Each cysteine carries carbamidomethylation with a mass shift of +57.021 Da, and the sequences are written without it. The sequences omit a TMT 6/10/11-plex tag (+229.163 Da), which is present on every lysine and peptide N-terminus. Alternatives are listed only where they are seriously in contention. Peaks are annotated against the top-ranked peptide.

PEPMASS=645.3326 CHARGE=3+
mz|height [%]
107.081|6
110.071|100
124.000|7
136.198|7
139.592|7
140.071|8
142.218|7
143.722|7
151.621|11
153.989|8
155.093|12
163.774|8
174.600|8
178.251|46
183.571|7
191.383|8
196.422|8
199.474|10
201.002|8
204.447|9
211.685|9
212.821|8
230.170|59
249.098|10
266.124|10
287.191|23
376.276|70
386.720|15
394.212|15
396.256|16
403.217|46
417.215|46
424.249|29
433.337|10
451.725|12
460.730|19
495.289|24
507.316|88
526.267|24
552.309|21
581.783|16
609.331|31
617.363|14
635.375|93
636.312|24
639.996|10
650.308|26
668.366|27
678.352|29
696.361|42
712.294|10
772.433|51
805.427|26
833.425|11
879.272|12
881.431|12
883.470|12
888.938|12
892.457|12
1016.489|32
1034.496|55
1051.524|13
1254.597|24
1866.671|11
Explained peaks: y1 +K 376.276; y2 +M 507.316; y3 +Q 635.375; y4 +H 772.433; y4^2+ 386.720; b1 +G 287.191; b2 +H 424.249; b3 +A 495.289; b4 +G 552.309; b5 +G 609.331; b6 +S 696.361; b7 +H 833.425; b7^2+ 417.215; b8^2+ +S 460.730; b9 +N 1034.496; b10^2+ +Q 581.783; b11^2+ +H 650.308; y3-18 617.363; y5-17 883.470; b6-18 678.352; b8-18^2+ 451.725; b9-18 1016.489; a2 396.256; a6 668.366; a7 805.427; int. QH 266.124; immonium H 110.071; tag ion 230.170
Match: GHAGGSHSNQHQMK
Confidence: confident, 99%
Explained intensity: 69%
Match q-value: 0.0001
Species: Homo sapiens

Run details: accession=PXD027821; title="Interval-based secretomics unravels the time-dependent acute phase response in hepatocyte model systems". The sample was sourced from Homo sapiens. Recorded for this sample: material: secretome (cell culture supernatant). Proteins were subjected to digestion with trypsin. Recorded on Q Exactive.